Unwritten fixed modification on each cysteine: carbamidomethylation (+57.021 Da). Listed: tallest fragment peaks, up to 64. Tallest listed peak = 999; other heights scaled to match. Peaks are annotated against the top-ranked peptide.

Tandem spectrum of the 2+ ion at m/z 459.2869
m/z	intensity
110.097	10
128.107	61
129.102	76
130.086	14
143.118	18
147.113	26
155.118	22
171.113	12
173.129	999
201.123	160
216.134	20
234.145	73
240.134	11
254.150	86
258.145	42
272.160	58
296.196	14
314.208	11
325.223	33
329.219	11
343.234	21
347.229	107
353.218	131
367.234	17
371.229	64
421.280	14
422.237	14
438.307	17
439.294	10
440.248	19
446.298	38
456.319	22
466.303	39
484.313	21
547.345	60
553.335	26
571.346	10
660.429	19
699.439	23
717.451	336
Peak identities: 129.102 (y1-H2O) | 130.086 (y1-NH3) | 143.118 (internal GL-CO) | 147.113 (y1) | 171.113 (internal GL) | 173.129 (a2) | 201.123 (b2) | 216.134 (y2-H2O) | 234.145 (y2) | 240.134 (b3-H2O) | 254.150 (internal GLT-H2O) | 258.145 (b3) | 272.160 (internal GLT) | 296.196 (internal LTV-H2O) | 314.208 (internal LTV) | 329.219 (y3-H2O) | 343.234 (a4) | 347.229 (y3) | 353.218 (b4-H2O) | 371.229 (b4) | 446.298 (y4) | 547.345 (y5) | 553.335 (b6-H2O) | 571.346 (b6) | 660.429 (y6) | 699.439 (y7-H2O) | 717.451 (y7)
First choice: TVGLTVLSK (confidence 0.99)
Mods: none
Elemental formula: C41H76N10O13
Monoisotopic mass: 916.5593 Da
Precursor mass error: -0.1 ppm
Order taken from the database: T1-V2

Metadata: organism=Homo sapiens. Fragmentation by HCD.